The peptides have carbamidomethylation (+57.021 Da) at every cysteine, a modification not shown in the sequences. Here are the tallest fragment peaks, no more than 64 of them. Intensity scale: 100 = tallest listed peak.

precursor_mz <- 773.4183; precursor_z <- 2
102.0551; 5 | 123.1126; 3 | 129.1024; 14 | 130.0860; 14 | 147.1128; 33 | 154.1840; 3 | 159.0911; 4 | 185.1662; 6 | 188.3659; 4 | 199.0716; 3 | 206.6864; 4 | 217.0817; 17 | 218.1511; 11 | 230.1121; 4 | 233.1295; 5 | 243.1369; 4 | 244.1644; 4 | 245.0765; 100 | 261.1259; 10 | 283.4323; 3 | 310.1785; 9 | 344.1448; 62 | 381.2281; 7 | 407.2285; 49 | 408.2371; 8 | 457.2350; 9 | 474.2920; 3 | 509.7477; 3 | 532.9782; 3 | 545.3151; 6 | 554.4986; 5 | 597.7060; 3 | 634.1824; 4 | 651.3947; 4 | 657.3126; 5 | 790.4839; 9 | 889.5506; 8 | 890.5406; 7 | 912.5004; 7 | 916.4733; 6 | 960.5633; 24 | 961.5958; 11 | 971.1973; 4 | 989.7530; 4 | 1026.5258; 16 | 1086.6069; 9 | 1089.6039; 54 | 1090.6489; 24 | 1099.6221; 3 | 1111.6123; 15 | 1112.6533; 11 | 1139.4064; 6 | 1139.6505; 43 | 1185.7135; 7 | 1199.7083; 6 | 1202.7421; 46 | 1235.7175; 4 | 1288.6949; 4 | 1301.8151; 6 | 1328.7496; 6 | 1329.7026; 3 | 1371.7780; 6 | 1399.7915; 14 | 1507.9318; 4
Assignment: DEVIEAVRNLPYK (confidence 99%)
Chemical formula: C69H112N18O22; Calculated mass: 1544.8199 Da; Precursor error: +1.4 ppm; Organism: Homo sapiens; Measured neutral mass: 1544.822 Da
Assignments:
147.1128 y1
310.1785 y2
407.2285 y3
960.5633 y8
1089.6039 y9
545.3151 y9 2+
651.3947 y11 2+
245.0765 b2
344.1448 b3
457.2350 b4
657.3126 b6
1026.5258 b9
129.1024 y1-H2O
130.0860 y1-NH3
217.0817 a2
233.1295 PY-CO internal
243.1369 IE internal
261.1259 PY internal
102.0551 imm E

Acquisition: Sample organism: Homo sapiens. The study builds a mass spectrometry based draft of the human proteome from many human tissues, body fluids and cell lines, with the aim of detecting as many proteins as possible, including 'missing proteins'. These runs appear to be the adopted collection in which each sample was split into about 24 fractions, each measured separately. The proteins had been digested by trypsin. The spectra were recorded with HCD fragmentation.